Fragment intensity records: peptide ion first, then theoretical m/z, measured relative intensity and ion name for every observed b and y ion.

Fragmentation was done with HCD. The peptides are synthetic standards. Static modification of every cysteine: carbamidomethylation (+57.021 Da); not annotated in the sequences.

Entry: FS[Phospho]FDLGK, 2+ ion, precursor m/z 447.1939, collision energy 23
[746.312] 98 = y6
[579.314] 100 = y5
[577.169] 18 = b4
[432.245] 35 = y4
[317.218] 90 = y3
[315.074] 48 = b2
[204.134] 50 = y2
[147.113] 28 = y1

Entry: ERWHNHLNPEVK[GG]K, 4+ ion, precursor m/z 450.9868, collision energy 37
[1087.518] 12 = b8
[973.475] 6 = b7
[860.391] 26 = b6
[723.332] 71 = b5
[714.414] 7 = y5
[657.310] 10 = b10²⁺
[609.289] 38 = b4
[592.789] 7 = b9²⁺
[544.263] 100 = b8²⁺
[488.319] 5 = y3
[487.241] 29 = b7²⁺
[430.699] 88 = b6²⁺
[389.251] 10 = y2
[363.178] 20 = b8³⁺
[362.170] 18 = b5²⁺
[305.148] 10 = b4²⁺
[287.469] 3 = b6³⁺
[286.151] 9 = b2
[147.113] 26 = y1

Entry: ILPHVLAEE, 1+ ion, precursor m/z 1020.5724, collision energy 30
[873.519] 12 = b8
[794.404] 100 = y7
[744.477] 20 = b7
[697.352] 14 = y6
[673.440] 30 = b6
[560.355] 64 = b5
[461.287] 43 = b4
[324.228] 5 = b3
[227.175] 8 = b2

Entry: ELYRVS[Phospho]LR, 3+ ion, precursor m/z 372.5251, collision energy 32
[455.201] 4 = y3
[437.221] 10 = y6²⁺
[355.689] 9 = y5²⁺
[288.203] 47 = y2
[243.134] 3 = b2
[175.119] 100 = y1